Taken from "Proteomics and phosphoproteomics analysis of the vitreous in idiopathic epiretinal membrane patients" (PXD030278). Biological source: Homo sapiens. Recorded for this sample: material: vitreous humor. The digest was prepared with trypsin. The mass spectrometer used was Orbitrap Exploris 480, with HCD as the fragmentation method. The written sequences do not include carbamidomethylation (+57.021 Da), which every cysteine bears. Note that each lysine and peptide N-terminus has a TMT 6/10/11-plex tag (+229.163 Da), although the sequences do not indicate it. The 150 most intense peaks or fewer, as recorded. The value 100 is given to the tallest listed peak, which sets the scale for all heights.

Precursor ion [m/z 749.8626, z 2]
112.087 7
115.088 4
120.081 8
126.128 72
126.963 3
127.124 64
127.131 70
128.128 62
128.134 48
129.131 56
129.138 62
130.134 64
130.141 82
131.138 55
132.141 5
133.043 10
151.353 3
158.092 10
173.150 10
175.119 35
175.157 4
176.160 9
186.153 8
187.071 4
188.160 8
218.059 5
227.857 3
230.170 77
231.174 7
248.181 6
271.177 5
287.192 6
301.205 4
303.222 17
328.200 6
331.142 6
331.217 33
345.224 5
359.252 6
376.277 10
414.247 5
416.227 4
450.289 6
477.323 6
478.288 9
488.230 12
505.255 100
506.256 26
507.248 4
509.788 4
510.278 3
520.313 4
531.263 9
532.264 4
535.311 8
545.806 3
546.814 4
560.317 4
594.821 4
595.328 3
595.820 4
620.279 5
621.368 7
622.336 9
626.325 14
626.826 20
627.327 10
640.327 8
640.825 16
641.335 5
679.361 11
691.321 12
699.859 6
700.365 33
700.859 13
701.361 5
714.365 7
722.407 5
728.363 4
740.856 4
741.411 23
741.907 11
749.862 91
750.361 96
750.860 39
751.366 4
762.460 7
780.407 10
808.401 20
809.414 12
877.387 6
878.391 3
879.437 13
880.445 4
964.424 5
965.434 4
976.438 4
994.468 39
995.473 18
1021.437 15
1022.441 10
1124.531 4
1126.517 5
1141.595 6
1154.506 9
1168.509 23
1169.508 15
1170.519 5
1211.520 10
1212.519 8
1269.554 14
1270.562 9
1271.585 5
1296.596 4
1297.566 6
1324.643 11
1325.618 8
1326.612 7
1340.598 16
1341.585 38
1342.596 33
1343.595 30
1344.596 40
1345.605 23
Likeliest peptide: TFGSGEADCGLR (secure, 99%)
Mods: only the fixed ones; Bond coverage: 11 of 11; Protein: Prothrombin (F2, P00734); Species: Homo sapiens; Precursor neutral mass: 1497.711 Da; Residues the ladder does not order: none
Labelled peaks:
y1 +R	175.12
y3 +GL	345.22
y4 +C	505.26
y5 +D	620.28
y6 +A	691.32
y8 +GE	877.39
y9 +S	964.42
y10 +G	1021.44
y11 +F	1168.51
b1 +T	331.22
b2 +F	478.29
b3 +G	535.31
b4 +S	622.34
b5 +G	679.36
b6 +E	808.40
b7 +A	879.44
b8 +D	994.47
b9 +C	1154.51
b10 +G	1211.52
y1-NH3	158.09
y2-NH3	271.18
y3-NH3	328.20
y4-NH3	488.23
b8-H2O	976.44
a1	303.22
a2	450.29
a6	780.41
precursor-H2O++	740.86
precursor++	749.86
int(GE)	187.07
int(CG)	218.06
int(CGL)	331.14
imm. R-NH3	112.09
imm. F	120.08
imm. C(cam)	133.04
tag ion	230.17
reporter	126.13
reporter	127.12
reporter	127.13
reporter	128.13
reporter	128.13
reporter	129.13
reporter	129.14
reporter	130.13
reporter	130.14
reporter	131.14
reporter isotope	132.14
tag ion isotope	231.17
y4 isotope	506.26
precursor++ isotope	750.36
precursor++ 2nd isotope	750.86
precursor++ 3rd isotope	751.37
y8 isotope	878.39
b7 isotope	880.45
y9 isotope	965.43
b8 isotope	995.47
y10 isotope	1022.44
y11 isotope	1169.51
y11 2nd isotope	1170.52
b10 isotope	1212.52